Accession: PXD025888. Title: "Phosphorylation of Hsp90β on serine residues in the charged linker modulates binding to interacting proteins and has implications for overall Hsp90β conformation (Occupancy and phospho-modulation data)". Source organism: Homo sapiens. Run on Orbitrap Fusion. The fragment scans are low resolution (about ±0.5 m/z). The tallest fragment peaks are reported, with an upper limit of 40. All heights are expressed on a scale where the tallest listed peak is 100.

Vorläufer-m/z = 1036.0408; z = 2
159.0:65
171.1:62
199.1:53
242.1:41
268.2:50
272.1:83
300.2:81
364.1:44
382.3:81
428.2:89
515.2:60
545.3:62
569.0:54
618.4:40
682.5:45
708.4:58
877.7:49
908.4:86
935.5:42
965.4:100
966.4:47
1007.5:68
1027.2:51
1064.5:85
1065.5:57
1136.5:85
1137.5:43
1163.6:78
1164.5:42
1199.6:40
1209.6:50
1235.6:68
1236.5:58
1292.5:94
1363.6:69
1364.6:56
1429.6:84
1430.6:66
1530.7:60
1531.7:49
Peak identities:
m/z 268.2: y2
m/z 382.3: y3
m/z 545.3: y4
m/z 708.4: y5
m/z 935.5: y7
m/z 1064.5: y8
m/z 1163.6: y9
m/z 1292.5: y10
m/z 1429.6: y11
m/z 1530.7: y12
m/z 300.2: b2
m/z 428.2: b3
m/z 908.4: b7
m/z 1007.5: b8
m/z 1136.5: b9
m/z 569.0: b9++
m/z 1235.6: b10
m/z 618.4: b10++
m/z 1363.6: b11
m/z 682.5: b11++
m/z 272.1: a2
m/z 1027.2: p-H2O++
m/z 1065.5: y8 M+1
m/z 1137.5: b9 M+1
m/z 1164.5: y9 M+1
m/z 1236.5: b10 M+1
m/z 1364.6: b11 M+1
m/z 1430.6: y11 M+1
m/z 1531.7: y12 M+1
Assignment: WLQLTHEVEVQYYNIK(+8.01) (0.99)
Monoisotopic mass: 2070.0666 Da
Precursor mass error: +0.2 ppm
Intensity explained: 76%
Backbone bonds with an ion: 13 of 15
Observed mass: 2070.067 Da
Stretches of unproven order: W1-L2, I15-K16